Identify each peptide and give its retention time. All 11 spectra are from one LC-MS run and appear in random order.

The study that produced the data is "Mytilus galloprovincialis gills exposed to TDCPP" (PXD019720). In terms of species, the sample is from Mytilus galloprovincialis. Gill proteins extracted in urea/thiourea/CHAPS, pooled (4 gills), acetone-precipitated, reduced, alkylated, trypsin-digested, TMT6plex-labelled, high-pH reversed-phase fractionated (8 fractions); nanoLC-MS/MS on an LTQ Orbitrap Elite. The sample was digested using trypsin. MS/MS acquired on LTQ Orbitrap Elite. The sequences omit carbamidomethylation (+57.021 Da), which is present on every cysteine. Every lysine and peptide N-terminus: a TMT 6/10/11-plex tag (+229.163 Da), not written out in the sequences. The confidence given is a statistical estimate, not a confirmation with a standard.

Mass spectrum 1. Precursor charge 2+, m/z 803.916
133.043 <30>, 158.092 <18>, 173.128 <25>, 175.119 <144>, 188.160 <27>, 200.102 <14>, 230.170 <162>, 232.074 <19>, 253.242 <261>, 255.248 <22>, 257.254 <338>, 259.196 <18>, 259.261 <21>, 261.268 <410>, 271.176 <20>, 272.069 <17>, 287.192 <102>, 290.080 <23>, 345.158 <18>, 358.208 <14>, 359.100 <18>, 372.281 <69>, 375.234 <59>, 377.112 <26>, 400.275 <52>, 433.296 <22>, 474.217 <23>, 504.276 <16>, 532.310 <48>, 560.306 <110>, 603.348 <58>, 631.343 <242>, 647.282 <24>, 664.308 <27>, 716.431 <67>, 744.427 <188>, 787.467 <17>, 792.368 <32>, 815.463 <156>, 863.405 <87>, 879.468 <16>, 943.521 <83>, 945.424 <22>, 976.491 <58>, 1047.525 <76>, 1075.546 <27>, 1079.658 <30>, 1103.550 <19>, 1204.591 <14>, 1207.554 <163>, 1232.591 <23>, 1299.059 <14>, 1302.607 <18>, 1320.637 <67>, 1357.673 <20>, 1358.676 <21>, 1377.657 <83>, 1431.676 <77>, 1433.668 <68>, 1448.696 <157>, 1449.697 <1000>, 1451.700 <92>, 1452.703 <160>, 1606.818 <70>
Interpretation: GLCAIAQCESLR
Confidence: 99%
Explained peaks: 631.343 = b4, 744.427 = b5, 1207.554 = y10, 230.170 = whole tag, 815.463 = b6, 175.119 = y1, 560.306 = b3, 287.192 = b1, 863.405 = y7, 943.521 = b7, 1047.525 = y9, 1606.818 = prec, 372.281 = a2, 716.431 = a5, 1320.637 = y11, 375.234 = y3, 976.491 = y8, 603.348 = a4, 400.275 = b2, 532.310 = a3, 792.368 = y6, 133.043 = imm(C(cam)), 664.308 = y5, 377.112 = internal CES, 647.282 = y5-NH3, 1232.591 = b9, 271.176 = y2-NH3, 1103.550 = b8, 1302.607 = b10-NH3, 259.196 = a1, 345.158 = internal LCA, 359.100 = internal CES-H2O, 158.092 = y1-NH3, 787.467 = a6, 504.276 = y4, 358.208 = y3-NH3
Retention time: 111.5 min

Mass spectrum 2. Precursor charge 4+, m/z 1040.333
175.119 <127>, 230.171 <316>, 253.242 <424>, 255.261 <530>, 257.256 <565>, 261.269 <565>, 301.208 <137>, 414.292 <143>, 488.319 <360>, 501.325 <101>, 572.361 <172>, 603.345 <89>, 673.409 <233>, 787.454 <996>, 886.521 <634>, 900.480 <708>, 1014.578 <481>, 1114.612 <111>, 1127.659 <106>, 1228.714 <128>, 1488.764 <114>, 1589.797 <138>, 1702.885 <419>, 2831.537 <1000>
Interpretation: AISATNVQITVPKSDKDLTSGTETLPAEDVITR
Confidence: 99%
Explained peaks: 2831.537 = y22, 787.454 = b6, 900.480 = y8, 886.521 = b7, 1014.578 = b8, 1702.885 = y16, 488.319 = y4, 230.171 = whole tag, 673.409 = b5, 572.361 = b4, 414.292 = b2, 1589.797 = y15, 301.208 = b1, 1228.714 = b10, 175.119 = y1, 1488.764 = y14, 1114.612 = y10, 1127.659 = b9, 501.325 = b3, 603.345 = y5
Retention time: 152.3 min

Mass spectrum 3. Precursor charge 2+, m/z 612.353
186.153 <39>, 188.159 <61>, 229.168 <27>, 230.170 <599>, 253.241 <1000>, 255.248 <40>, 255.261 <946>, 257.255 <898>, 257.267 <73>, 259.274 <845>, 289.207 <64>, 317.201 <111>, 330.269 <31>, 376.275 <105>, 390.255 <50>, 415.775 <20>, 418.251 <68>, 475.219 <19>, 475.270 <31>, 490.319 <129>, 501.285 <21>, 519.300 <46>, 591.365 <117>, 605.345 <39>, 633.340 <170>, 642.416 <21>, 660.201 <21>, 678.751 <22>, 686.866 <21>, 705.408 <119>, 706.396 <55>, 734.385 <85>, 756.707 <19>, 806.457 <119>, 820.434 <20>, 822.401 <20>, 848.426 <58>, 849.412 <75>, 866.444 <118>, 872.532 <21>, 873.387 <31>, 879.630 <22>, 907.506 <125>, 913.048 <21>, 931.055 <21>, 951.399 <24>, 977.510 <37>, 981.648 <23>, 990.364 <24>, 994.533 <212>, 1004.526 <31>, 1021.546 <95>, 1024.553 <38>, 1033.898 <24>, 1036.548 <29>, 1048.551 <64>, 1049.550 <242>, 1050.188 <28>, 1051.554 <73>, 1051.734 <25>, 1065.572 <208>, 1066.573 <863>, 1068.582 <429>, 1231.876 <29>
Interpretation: STTNTNK
Confidence: 99%
Explained peaks: 230.170 = whole tag, 633.340 = b4, 490.319 = y2, 907.506 = y6, 705.408 = y4, 806.457 = y5, 591.365 = y3, 317.201 = b1, 376.275 = y1, 734.385 = b5, 418.251 = b2, 289.207 = a1, 848.426 = b6, 706.396 = a5, 390.255 = a2, 519.300 = b3, 605.345 = a4, 501.285 = b3-H2O, 820.434 = a6
Retention time: 26.6 min

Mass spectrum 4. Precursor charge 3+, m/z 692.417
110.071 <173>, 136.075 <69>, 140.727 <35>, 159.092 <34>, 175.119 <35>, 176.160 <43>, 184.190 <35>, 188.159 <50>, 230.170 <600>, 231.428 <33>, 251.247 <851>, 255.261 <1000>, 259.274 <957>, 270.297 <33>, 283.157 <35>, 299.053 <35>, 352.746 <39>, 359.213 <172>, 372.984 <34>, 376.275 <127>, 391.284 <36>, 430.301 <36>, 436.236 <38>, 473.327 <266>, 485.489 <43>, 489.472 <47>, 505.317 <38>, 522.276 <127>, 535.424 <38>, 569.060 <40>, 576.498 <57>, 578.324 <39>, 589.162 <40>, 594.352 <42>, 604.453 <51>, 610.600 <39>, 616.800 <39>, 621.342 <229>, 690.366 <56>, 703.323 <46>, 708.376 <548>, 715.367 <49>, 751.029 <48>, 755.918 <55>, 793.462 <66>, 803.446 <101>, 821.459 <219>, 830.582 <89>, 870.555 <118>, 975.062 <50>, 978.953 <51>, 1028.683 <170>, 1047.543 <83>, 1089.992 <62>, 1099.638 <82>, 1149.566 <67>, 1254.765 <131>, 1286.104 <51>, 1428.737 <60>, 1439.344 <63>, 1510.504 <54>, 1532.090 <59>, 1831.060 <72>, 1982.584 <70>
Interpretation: EYVSLPEPTKPK
Confidence: 99%
Explained peaks: 230.170 = whole tag, 708.376 = b4, 473.327 = y2, 621.342 = b3, 821.459 = b5, 359.213 = b1, 1028.683 = y5, 1254.765 = y7, 376.275 = y1, 522.276 = b2, 803.446 = b5-H2O, 830.582 = y3, 1047.543 = b7, 136.075 = imm(Y), 793.462 = a5, 690.366 = b4-H2O
Retention time: 112.0 min

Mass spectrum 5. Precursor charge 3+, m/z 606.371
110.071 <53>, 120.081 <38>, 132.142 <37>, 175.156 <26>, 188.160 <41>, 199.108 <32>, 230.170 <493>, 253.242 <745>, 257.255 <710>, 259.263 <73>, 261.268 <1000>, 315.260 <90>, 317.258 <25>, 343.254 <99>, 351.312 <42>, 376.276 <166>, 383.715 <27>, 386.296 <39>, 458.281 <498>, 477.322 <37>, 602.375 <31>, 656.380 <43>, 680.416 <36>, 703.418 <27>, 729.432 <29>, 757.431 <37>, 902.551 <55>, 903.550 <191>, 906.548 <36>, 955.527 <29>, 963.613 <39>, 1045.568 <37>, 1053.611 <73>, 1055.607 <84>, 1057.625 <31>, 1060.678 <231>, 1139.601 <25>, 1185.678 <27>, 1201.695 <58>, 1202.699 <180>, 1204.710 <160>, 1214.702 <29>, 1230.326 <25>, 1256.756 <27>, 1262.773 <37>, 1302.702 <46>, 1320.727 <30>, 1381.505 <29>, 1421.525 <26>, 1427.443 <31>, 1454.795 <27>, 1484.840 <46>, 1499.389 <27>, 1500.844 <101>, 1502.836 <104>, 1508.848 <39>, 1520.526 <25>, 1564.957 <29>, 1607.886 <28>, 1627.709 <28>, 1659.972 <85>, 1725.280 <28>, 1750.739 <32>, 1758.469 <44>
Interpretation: LDPTTPETKK
Confidence: 98%
Explained peaks: 458.281 = b2, 230.170 = whole tag, 1060.678 = y5, 376.276 = y1, 343.254 = b1, 315.260 = a1, 656.380 = b4, 1262.773 = y7, 757.431 = b5, 680.416 = y8^2, 729.432 = a5
Retention time: 80.5 min

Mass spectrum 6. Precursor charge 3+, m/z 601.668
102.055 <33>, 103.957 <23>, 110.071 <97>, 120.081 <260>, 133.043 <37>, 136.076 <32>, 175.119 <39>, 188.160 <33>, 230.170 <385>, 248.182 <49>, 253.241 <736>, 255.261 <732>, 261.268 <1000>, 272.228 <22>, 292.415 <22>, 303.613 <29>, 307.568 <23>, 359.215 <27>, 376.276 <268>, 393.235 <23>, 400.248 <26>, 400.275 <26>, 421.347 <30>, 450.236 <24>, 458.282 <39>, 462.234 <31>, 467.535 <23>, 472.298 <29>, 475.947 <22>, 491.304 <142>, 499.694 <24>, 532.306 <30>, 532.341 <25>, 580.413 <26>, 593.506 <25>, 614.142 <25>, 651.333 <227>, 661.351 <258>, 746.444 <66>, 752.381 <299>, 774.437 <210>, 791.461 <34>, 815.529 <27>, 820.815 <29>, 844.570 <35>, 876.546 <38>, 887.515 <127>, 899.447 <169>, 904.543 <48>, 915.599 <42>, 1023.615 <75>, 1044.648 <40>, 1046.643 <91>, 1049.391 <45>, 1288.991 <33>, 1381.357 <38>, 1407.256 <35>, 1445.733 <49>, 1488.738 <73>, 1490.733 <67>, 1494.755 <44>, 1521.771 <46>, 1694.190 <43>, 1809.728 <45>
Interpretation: YRELLFTCDK
Confidence: 99%
Explained peaks: 230.170 = whole tag, 752.381 = y4, 376.276 = y1, 120.081 = imm(F), 661.351 = b3-NH3, 651.333 = y3, 774.437 = b4-NH3, 899.447 = y5, 491.304 = y2, 887.515 = b5-NH3, 904.543 = b5, 876.546 = a5, 133.043 = imm(C(cam)), 791.461 = b4, 102.055 = imm(E), 136.076 = imm(Y), 532.306 = b2-NH3, 450.236 = y5^2, 393.235 = b1
Retention time: 118.7 min

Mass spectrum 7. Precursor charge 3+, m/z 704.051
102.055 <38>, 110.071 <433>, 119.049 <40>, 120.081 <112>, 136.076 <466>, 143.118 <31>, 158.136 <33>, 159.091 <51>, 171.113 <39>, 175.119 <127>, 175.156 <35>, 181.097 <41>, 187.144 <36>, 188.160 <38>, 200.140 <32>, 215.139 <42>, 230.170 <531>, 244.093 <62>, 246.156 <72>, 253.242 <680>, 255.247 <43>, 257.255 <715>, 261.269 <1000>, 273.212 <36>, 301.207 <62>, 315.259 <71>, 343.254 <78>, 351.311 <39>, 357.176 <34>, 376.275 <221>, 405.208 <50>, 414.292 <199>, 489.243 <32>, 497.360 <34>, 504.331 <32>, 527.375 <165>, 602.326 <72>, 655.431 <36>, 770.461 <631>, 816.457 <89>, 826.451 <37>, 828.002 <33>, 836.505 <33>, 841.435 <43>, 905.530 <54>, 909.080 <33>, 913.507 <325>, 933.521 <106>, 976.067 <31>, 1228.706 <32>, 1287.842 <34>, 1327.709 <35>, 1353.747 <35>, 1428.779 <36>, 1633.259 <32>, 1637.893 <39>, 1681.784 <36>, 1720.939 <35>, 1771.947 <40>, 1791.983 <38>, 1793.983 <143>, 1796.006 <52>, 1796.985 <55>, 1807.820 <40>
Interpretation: AILQDYYTPTIINEAR
Confidence: 99%
Explained peaks: 770.461 = b5, 230.170 = whole tag, 136.076 = imm(Y), 913.507 = y8, 414.292 = b2, 527.375 = b3, 175.119 = y1, 933.521 = b6, 816.457 = y7, 246.156 = y2, 602.326 = y5, 301.207 = b1, 905.530 = a6, 102.055 = imm(E), 273.212 = a1, 655.431 = b4, 357.176 = internal LQD, 489.243 = y4
Retention time: 165.6 min

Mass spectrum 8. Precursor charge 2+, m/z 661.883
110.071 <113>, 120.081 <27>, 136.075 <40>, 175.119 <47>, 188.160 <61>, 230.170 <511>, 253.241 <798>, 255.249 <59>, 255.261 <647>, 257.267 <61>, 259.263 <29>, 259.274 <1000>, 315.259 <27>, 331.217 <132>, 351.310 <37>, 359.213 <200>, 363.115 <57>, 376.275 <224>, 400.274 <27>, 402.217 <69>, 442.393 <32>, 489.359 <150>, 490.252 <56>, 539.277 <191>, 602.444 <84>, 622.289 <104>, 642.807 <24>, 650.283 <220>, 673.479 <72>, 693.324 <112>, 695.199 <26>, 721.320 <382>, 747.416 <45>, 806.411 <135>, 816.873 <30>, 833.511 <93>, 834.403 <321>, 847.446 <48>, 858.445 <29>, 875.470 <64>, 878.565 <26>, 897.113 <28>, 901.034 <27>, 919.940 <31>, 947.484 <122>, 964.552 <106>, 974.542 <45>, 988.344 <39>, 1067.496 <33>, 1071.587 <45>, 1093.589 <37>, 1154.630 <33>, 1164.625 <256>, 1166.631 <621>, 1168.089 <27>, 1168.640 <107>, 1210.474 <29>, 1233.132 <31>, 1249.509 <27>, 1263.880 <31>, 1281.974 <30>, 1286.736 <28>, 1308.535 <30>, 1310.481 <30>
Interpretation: EMCALLK
Confidence: 99%
Explained peaks: 230.170 = whole tag, 721.320 = b4, 834.403 = b5, 376.275 = y1, 650.283 = b3, 359.213 = b1, 489.359 = y2, 806.411 = a5, 331.217 = a1, 947.484 = b6, 693.324 = a4, 964.552 = y6, 622.289 = a3, 833.511 = y5, 602.444 = y3, 673.479 = y4, 363.115 = internal MCA, 490.252 = b2
Retention time: 120.4 min

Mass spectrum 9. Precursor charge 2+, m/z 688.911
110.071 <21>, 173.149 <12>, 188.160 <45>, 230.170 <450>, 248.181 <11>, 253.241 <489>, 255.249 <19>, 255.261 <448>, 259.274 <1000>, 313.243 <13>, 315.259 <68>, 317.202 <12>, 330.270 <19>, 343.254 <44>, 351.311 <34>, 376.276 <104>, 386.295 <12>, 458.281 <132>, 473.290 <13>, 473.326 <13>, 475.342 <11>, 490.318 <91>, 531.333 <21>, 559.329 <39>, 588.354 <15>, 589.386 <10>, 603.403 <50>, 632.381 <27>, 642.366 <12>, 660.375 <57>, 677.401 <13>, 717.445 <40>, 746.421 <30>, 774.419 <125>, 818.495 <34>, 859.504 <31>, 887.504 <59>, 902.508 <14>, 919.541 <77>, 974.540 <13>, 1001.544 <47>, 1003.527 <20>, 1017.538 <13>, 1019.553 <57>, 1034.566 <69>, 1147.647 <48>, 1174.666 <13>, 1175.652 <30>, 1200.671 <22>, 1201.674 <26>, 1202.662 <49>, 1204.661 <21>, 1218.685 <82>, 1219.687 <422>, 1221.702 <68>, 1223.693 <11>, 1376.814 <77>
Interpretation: LDTTNLNK
Confidence: 99%
Explained peaks: 230.170 = whole tag, 458.281 = b2, 774.419 = b5, 376.276 = y1, 490.318 = y2, 1376.814 = prec, 919.541 = y6, 1034.566 = y7, 315.259 = a1, 887.504 = b6, 660.375 = b4, 603.403 = y3, 1001.544 = b7, 343.254 = b1, 717.445 = y4, 559.329 = b3, 818.495 = y5, 859.504 = a6, 746.421 = a5, 632.381 = a4, 531.333 = a3, 902.508 = y6-NH3, 473.290 = y2-NH3, 1017.538 = y7-NH3, 642.366 = b4-H2O
Retention time: 95.8 min

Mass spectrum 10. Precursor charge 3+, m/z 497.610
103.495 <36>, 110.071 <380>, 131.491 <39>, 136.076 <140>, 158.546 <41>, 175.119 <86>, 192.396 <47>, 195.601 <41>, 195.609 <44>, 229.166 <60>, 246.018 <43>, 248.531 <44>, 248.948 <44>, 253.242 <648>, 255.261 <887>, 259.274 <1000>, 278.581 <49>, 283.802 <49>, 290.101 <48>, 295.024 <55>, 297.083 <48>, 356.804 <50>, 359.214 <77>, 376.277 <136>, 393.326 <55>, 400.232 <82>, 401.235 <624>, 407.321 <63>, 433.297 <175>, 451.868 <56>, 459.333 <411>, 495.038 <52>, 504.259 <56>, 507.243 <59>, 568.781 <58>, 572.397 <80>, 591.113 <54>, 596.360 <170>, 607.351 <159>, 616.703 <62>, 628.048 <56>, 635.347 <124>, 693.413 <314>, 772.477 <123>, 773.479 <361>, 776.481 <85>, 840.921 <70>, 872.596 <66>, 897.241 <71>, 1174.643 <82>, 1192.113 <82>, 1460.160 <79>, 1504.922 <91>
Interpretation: GGGPHYPYGK
Confidence: 99%
Explained peaks: 401.235 = b3, 110.071 = imm(H), 693.413 = y4, 433.297 = y2, 596.360 = y3, 607.351 = a5, 136.076 = imm(Y), 376.277 = y1, 635.347 = b5
Retention time: 59.7 min

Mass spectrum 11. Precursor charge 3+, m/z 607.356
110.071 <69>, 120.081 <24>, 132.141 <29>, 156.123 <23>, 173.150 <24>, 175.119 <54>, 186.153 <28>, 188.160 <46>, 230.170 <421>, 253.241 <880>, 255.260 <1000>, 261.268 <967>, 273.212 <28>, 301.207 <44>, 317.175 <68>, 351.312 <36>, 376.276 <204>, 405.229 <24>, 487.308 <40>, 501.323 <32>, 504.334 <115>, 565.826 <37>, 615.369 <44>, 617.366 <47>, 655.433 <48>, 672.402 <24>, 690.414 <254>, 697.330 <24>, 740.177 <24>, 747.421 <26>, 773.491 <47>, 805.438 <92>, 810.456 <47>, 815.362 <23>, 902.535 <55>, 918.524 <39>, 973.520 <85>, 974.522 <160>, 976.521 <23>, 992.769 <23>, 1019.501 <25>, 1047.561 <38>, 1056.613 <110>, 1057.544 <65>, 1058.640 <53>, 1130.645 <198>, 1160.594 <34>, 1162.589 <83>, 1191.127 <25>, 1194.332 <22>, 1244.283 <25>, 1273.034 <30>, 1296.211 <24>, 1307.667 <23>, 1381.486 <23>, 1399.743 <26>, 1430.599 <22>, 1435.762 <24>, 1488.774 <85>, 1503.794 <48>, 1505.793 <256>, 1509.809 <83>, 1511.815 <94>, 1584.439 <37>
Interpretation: AKDELDWQK
Confidence: 99%
Explained peaks: 230.170 = whole tag, 690.414 = y3, 376.276 = y1, 1130.645 = b6, 504.334 = y2, 805.438 = y4, 1162.589 = y7, 902.535 = b4, 773.491 = b3, 301.207 = b1, 487.308 = y2-NH3, 918.524 = y5, 1047.561 = y6, 565.826 = b6^2, 273.212 = a1, 672.402 = y3-H2O
Retention time: 101.5 min